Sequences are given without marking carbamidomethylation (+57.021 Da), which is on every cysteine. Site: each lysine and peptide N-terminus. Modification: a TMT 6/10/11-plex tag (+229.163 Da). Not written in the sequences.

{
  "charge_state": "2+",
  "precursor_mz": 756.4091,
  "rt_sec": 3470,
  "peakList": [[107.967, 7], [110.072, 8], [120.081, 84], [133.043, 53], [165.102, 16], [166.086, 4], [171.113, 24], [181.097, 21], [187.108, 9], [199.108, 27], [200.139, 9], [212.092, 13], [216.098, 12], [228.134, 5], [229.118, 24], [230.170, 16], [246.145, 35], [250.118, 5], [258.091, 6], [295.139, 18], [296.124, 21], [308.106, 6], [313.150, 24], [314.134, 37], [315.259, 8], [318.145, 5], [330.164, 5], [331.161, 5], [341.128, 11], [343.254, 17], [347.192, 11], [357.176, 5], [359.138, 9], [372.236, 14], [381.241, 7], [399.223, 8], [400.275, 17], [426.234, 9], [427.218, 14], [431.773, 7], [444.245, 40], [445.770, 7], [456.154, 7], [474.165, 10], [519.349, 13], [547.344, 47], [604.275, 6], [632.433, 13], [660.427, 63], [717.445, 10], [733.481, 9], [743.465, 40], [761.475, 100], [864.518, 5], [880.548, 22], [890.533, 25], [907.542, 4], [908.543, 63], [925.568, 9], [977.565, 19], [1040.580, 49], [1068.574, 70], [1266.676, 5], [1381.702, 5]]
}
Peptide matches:
- LGFLTFCPTNL [0.99]
Modified residues: only the fixed ones; Chemical formula: C68[13C]4H111N14[15N]O18S; Calculated mass: 1510.8057 Da; Precursor error: -1.3 ppm; Cleavages seen: 9 of 10; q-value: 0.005; Source protein: Arginine kinase (Q9NH48); Measured neutral mass: 1510.804 Da; Order taken from the database: N10-L11
Fragment annotation:
246.145,y2
347.192,y3
444.245,y4
604.275,y5
343.254,b1
400.275,b2
547.344,b3
660.427,b4
761.475,b5
908.543,b6
1068.574,b7
1266.676,b9
228.134,y2-H2O
229.118,y2-NH3
330.164,y3-NH3
426.234,y4-H2O
427.218,y4-NH3
743.465,b5-H2O
890.533,b6-H2O
315.259,a1
519.349,a3
632.433,a4
733.481,a5
880.548,a6
1040.580,a7
171.113,int(PT-CO)
181.097,int(PT-H2O)
199.108,int(PT)
216.098,int(TN)
258.091,int(CP)
295.139,int(PTN-H2O)
308.106,int(FC)
313.150,int(PTN)
341.128,int(CPT-H2O)
359.138,int(CPT)
120.081,imm(F)
133.043,imm(C(cam))
230.170,whole tag

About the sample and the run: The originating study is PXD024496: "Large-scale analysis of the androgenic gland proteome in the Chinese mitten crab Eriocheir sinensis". The material is from Eriocheir sinensis. Digestion enzyme: trypsin. Measured on Q Exactive HF (HCD).